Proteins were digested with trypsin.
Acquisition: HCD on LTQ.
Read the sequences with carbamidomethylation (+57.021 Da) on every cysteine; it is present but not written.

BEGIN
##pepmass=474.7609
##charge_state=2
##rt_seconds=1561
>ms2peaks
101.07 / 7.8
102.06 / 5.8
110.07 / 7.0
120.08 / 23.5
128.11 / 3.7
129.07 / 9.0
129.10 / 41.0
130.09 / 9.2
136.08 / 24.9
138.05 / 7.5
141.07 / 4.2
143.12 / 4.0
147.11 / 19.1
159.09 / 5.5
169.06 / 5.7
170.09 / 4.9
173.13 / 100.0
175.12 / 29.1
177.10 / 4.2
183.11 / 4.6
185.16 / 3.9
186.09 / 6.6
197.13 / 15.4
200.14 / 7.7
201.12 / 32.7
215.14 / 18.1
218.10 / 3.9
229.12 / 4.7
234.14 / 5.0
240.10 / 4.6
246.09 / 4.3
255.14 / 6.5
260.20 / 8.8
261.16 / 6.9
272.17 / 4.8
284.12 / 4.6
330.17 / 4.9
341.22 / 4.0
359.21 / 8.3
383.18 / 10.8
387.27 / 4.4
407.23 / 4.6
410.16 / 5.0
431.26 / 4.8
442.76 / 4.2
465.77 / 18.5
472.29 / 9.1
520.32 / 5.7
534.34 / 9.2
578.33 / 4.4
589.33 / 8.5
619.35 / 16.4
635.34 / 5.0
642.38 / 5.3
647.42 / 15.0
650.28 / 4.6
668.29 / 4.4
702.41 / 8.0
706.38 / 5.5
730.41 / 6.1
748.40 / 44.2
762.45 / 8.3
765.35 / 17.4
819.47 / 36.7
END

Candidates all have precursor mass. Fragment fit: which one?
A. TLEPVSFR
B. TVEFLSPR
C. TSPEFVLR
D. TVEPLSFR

B, which is TVEFLSPR.

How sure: secure
Peaks accounted for: imm(E) 102.06 | imm(F) 120.08 | a(2) 173.13 | y(1) 175.12 | b(2)-H2O 183.11 | b(2) 201.12 | y(2)-NH3 255.14 | y(2) 272.17 | b(3) 330.17 | y(3) 359.21 | y(4) 472.29 | y(5) 619.35 | y(6) 748.40
Looks chimeric with: KGDLFLVR/2 at m/z 474.29, with y(3) 387.27 | y(4) 534.34 | y(5) 647.42 | y(6) 762.45 | y(7) 819.47